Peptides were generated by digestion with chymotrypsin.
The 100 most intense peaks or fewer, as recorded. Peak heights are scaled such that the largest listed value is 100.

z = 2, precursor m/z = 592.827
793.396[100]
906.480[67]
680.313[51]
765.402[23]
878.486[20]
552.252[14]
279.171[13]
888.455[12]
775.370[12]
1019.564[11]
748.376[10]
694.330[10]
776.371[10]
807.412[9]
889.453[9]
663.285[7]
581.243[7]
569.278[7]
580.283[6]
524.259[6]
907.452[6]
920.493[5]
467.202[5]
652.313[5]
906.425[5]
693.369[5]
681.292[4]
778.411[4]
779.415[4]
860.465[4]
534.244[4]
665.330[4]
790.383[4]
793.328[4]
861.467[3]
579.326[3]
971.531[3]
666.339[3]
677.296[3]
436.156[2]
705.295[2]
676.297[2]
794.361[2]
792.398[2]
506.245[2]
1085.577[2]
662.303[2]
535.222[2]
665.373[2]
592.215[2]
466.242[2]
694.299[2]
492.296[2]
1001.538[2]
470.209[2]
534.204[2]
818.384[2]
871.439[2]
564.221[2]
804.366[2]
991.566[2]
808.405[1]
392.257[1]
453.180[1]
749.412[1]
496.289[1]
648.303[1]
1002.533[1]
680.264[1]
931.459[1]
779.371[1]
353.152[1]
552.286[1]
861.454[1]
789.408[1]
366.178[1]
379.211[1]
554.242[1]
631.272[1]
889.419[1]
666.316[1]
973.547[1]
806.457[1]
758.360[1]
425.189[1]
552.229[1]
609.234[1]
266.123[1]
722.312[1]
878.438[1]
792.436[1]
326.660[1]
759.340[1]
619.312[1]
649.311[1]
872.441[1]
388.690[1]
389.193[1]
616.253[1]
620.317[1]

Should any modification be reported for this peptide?
Negative.

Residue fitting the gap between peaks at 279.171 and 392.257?
The residue matching the gap of 113.086 is leucine or isoleucine (L/I), residue mass 113.084.

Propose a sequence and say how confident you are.
VNNSHQLILF (high)

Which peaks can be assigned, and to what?
266.123 is HQ internal | 279.171 is y2 | 379.211 is HQL internal | 388.690 is b7-NH3²⁺ | 389.193 is b7-NH3²⁺ isotope | 392.257 is y3 | 466.242 is SHQL internal | 467.202 is NSHQ internal | 492.296 is HQLI internal | 524.259 is a5 | 534.244 is b5-H2O | 535.222 is b5-NH3 | 552.252 is b5 | 652.313 is a6 | 662.303 is b6-H2O | 663.285 is b6-NH3 | 680.313 is b6 | 765.402 is a7 | 793.396 is b7 | 878.486 is a8 | 906.480 is b8 | 971.531 is y8 | 991.566 is a9 | 1019.564 is b9 | 1085.577 is y9

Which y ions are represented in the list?
y2, y3, y8 and y9.

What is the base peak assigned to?
The peak at m/z 793.396 comes from b7, that is, the first 7 residues (VNNSHQL), charge 1+.